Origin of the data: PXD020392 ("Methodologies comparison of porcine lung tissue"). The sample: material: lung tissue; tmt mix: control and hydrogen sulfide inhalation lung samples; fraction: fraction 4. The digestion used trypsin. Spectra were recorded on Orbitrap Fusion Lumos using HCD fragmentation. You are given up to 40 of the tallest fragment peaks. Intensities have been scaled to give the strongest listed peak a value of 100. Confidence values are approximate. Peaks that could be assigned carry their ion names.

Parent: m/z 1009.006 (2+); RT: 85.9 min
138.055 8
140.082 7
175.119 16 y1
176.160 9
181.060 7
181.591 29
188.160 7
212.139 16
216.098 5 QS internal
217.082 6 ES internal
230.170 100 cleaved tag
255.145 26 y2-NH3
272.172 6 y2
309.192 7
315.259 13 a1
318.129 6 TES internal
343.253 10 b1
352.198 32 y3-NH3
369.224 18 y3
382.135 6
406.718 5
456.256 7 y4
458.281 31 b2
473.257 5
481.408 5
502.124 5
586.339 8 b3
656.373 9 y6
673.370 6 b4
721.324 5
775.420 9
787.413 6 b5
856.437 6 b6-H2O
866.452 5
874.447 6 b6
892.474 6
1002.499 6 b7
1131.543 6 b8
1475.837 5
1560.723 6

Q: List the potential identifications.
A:
* (+229.16)-IDQSNSQETESLSPPR [confident, 99%]

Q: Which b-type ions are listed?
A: b1, b2, b3, b4, b5, b6, b7 and b8.

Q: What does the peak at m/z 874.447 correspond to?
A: m/z 874.447 is due to b6, that is, the first 6 residues (IDQSNS), charge 1+.

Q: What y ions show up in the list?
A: y1, y2, y3, y4 and y6.